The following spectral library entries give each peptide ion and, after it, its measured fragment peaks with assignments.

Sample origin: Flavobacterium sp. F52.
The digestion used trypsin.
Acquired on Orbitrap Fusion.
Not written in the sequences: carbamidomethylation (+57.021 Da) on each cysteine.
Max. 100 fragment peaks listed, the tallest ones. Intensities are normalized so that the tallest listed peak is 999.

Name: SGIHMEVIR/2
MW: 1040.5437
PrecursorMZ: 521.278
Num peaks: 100
240.133 13 b3-H2O+
241.113 14 internal HM-CO
243.108 15
251.158 18
258.109 13
269.107 15 internal HM
271.175 30 y2-NH3+
288.202 33 y2+
350.136 14
350.178 15
355.138 14
360.161 15
367.205 86 a4+
368.721 14
383.703 17 y6-H2O++
387.270 63 y3+
391.175 14
392.710 628 y6++
394.224 14
395.205 133 b4+
398.147 27 internal HME
398.151 27
399.200 13
422.221 18
427.145 14
439.750 16
440.273 18
441.186 13
445.243 17
449.251 48 y7++
450.248 20
452.261 35
460.245 16
460.761 22
461.266 38
465.240 14
475.248 24
477.274 16
477.762 127 y8++
480.242 16
483.206 20
489.778 23
497.218 40 internal HMEV
498.257 21
498.267 27
498.295 33
499.298 36
500.272 13
504.211 14
506.269 18
512.273 63 parent-H2O++
512.307 21
513.265 62
516.311 358 y4+
517.278 13
524.817 21
525.312 22
526.242 51 b5+
527.220 16
527.233 15
544.209 14
566.789 16
567.290 16
574.808 32
581.361 13
586.281 14
598.225 14
603.316 33
604.306 17
610.293 19
614.290 15
630.333 28
631.322 17
631.376 13
632.323 47
637.272 23 b6-H2O+
638.346 18
647.351 999 y5+
655.284 59 b6+
657.334 17
671.405 35
672.398 31
708.378 75
717.346 24
718.404 43
724.361 17
726.358 15 a7+
754.349 45 b7+
767.378 26 y6-NH3+
784.410 578 y6+
789.386 21
794.388 18
798.426 31
802.398 15
811.345 40
867.425 13
868.436 15
897.499 20 y7+
920.529 33
957.437 117
Confidence in the match: high, 99%

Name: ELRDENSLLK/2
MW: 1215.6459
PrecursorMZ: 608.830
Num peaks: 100
215.140 19 a2+
253.165 21
260.197 226 y2+
272.169 23
349.164 28
364.201 35
373.283 46 y3+
379.183 27
385.176 21
391.179 36
399.208 28
399.695 32
400.213 35
400.225 36
401.186 17
404.682 33
405.176 49
408.695 30
413.686 113 b7-H2O++
417.242 39
422.692 208 b7++
442.289 18
447.716 30
456.726 40
460.311 51 y4+
461.234 38
465.237 49
465.738 57
470.233 66 b8-H2O++
479.230 19 b8++
479.734 48
487.755 24
488.265 26
490.255 22
496.249 21 b4-H2O+
514.260 81 b4+
526.764 20
527.269 33
535.792 19 y9-NH3++
536.265 18
544.307 327 y9++
574.348 32 y5+
579.802 25
585.224 17
586.316 19
587.804 22
588.321 19
590.814 33
591.303 21
591.811 56
599.821 460 parent-H2O++
601.389 20
625.299 34
626.271 21 b5-NH3+
640.358 21
641.351 27
642.344 18
643.302 143 b5+
660.333 19
661.324 18
692.280 33
696.273 19
697.331 20
703.400 56 y6+
704.423 34
715.328 44
729.354 23 a6+
734.361 21
739.334 79 b6-H2O+
741.337 22
757.344 293 b6+
786.366 20
798.372 23
799.376 25
800.421 76
809.335 28
814.361 25
816.382 246 a7+
818.420 85 y7+
826.367 307 b7-H2O+
828.335 19
828.358 28
828.415 72
829.346 26
843.398 29
844.377 999 b7+
867.481 26
911.459 37
927.450 43
928.411 35
929.467 496 a8+
939.453 87 b8-H2O+
940.448 87 b8-H2O+ 13C
941.466 45
957.460 944 b8+
1042.550 211 a9+
1052.536 18 b9-H2O+
1070.545 470 b9+
1087.586 30
1088.558 64
Confidence in the match: high, 99%

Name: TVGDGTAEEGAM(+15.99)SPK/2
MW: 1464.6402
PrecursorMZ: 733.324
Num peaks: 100
244.170 59
257.147 29
258.147 29 b3+
285.126 81
313.117 63
315.166 28
330.181 32
331.123 50 internal GDGT
359.123 26
371.154 29
373.172 87 b4+
379.193 28
380.175 33
384.147 38
385.157 37
405.157 35
406.218 26
412.179 53 b5-H2O+
430.193 66 b5+
458.220 26
460.206 31
469.200 28
478.233 104 y4+
492.226 29
495.216 84
513.224 99 b6-H2O+
514.201 28
515.246 75
531.237 76 b6+
538.247 27 y11-H2O++
539.744 34
542.286 33
547.745 65
549.268 132 y5+
556.267 27
559.224 35
559.753 39
583.252 38
584.266 72 b7-H2O+
586.743 32
594.241 44
598.318 39
602.277 71 b7+
603.232 48
604.752 94 y12++
606.291 331 y6+
615.266 85
615.760 49
616.278 30
617.245 49
624.259 268 y13-H2O++
633.268 558 y13++
647.228 40
650.796 45
660.244 52
664.802 47
671.338 29 y7-CH4SO+
672.281 29
674.297 59 y14-NH3++
682.800 134 y14++
683.299 147 y14++ 13C
688.303 27
692.320 43
701.321 46
702.805 78
706.330 50
706.802 35
713.310 48 b8-H2O+
715.325 56
715.391 47
715.396 35
715.818 76
717.321 78 y7-H2O+
723.838 62
724.321 351 parent-H2O++
731.318 29 b8+
735.328 999 y7+
770.282 36
800.369 71
801.389 36
842.350 34 b9-H2O+
856.403 35
860.357 59 b9+
864.375 313 y8+
917.399 96
935.411 579 y9+
937.457 44
987.350 28
988.438 45
1029.482 38 y11-CH4SO+
1036.462 172 y10+
1037.452 76
1076.473 40
1093.482 134 y11+
1116.486 31
1201.538 31 y13-CH4SO+
1203.527 28
1208.506 40 y12+
1265.532 200 y13+
1268.531 37
Confidence in the match: high, 99%